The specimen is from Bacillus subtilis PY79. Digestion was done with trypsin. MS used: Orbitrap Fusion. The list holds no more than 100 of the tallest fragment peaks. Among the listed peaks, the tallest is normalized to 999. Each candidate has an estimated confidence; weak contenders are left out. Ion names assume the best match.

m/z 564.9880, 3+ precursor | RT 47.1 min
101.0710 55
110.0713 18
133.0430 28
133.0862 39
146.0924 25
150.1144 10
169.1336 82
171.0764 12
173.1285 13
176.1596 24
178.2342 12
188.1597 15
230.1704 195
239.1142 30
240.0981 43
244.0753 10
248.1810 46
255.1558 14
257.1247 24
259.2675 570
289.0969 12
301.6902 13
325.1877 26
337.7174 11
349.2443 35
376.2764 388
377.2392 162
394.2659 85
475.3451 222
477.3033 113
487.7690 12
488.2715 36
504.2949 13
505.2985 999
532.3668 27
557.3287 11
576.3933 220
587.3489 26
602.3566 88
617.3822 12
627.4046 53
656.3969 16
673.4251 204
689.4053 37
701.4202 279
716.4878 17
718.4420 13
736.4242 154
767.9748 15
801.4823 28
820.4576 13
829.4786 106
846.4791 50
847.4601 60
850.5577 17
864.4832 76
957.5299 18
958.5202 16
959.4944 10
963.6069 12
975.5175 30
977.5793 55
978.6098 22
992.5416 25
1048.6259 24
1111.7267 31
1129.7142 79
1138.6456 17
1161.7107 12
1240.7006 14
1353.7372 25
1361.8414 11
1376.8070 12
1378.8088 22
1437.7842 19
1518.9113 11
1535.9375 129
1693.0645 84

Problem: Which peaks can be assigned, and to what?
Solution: b2 = 505.2985; y1 = 376.2764; b4 = 701.4202; y2 = 475.3451; y3 = 576.3933; a4 = 673.4251; cleaved tag = 230.1704; b1 = 377.2392; y4 = 736.4242; a2 = 477.3033; b5 = 829.4786; b3 = 602.3566; y5 = 864.4832; y5-NH3 = 847.4601; imm. Q = 101.0710; y5-H2O = 846.4791; b2-NH3 = 488.2715; a1 = 349.2443; y6-NH3 = 975.5175; a5 = 801.4823; imm. C(cam) = 133.0430; int(QPV) = 325.1877; y6 = 992.5416; int(QQ) = 257.1247; b6 = 957.5299; int(QC(cam)) = 289.0969; y6-H2O++ = 487.7690

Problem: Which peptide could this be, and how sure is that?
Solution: {"(tmt)-FQPVQQC(cam)TVK(tmt)": "very strong, 99%"}

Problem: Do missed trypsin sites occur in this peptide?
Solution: None were missed.